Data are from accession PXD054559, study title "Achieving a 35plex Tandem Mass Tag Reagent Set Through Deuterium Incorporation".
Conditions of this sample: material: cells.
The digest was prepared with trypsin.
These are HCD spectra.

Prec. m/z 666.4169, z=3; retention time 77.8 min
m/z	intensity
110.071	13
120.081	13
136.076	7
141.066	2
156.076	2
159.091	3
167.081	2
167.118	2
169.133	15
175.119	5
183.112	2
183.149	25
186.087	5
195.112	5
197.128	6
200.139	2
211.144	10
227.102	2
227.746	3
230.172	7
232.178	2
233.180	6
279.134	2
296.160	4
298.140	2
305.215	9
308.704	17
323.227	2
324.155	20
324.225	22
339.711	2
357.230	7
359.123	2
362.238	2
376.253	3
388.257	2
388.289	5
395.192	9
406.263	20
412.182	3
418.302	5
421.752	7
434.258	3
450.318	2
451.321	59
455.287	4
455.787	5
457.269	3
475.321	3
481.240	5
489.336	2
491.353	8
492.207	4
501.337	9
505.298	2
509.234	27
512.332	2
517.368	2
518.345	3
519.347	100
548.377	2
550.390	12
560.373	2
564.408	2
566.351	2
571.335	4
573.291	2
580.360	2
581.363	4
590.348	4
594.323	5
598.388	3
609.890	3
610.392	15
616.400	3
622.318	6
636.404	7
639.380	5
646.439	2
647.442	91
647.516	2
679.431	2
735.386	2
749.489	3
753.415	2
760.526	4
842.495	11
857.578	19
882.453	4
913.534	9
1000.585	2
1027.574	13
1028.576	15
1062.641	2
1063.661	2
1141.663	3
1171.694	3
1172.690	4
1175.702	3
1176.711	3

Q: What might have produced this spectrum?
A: (tmtpro)-TIPPEANIPIPVK(tmtpro)
How sure: 99%

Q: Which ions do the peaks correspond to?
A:
ion	m/z
y1	451.32
y2	550.39
y3	647.44
y3²⁺	324.23
y4	760.53
y5	857.58
b1	406.26
b2	519.35
b3	616.40
b5	842.50
b6	913.53
b7	1027.57
b2-H2O	501.34
b3-H2O	598.39
a2	491.35
PP-CO internal	167.12
PV-CO internal	169.13
IP-CO internal	183.15
AN internal	186.09
PP internal	195.11
PV internal	197.13
IP internal	211.14
PE internal	227.10
PEA internal	298.14
PPE internal	324.16
PPEA internal	395.19
PEAN internal	412.18
PPEAN internal	509.23
PPEANI internal	622.32
cleaved tag	305.22
b7+i	1028.58

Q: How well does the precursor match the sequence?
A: Theoretical m/z 666.4145; mass error +3.5 ppm.

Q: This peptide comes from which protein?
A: Peptidyl-glycine alpha-amidating monooxygenase (PAM, P19021), residues 340 to 352.

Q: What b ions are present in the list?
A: b1, b2, b3, b5, b6 and b7.

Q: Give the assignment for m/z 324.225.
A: m/z 324.225 is labelled y3²⁺, which refers to the last 3 residues (PVK), charge 2+.